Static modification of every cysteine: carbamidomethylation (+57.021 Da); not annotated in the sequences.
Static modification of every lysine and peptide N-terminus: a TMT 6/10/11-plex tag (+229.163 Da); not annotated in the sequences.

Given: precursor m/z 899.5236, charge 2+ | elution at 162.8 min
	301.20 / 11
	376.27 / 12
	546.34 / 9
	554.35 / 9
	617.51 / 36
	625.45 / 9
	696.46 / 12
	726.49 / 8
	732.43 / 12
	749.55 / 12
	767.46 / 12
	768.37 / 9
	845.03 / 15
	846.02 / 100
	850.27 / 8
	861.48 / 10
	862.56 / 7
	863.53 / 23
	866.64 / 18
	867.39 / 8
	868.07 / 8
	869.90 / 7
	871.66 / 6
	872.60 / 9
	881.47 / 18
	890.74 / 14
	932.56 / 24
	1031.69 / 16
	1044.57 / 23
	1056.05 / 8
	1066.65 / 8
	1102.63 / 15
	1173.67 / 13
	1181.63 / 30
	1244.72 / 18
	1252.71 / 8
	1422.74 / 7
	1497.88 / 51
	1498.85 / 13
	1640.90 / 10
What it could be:
  APGVAAAVAEDAGLK - 0.99
Mods: only the fixed ones | Chemical formula: C74[13C]8H138N18[15N]2O24 | Calculated mass: 1797.0402 Da | Precursor error: -4.2 ppm | Matched intensity: 60% | Organism: Mus musculus | Measured neutral mass: 1797.033 Da | Order not fixed by the main ion series: P2-V4, G13-L14
Labelled peaks:
m/z 301.20: b1
m/z 376.27: y1
m/z 546.34: y3
m/z 554.35: b4
m/z 617.51: y4
m/z 625.45: b5
m/z 696.46: b6
m/z 732.43: y5
m/z 749.55: y14^2 or b7-18
m/z 767.46: b7
m/z 861.48: y6
m/z 862.56: y6 M+1
m/z 866.64: b8
m/z 890.74: parent-18^2
m/z 932.56: y7
m/z 1031.69: y8
m/z 1066.65: b10
m/z 1102.63: y9
m/z 1173.67: y10
m/z 1181.63: b11
m/z 1244.72: y11
m/z 1252.71: b12
m/z 1422.74: b14
m/z 1497.88: y14
m/z 1498.85: y14 M+1

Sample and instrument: Origin (species): Mus musculus. Cleavage enzyme: trypsin. Spectra from Orbitrap Fusion Lumos, fragmentation method CID. Expect fragment mass errors of up to 0.5 m/z.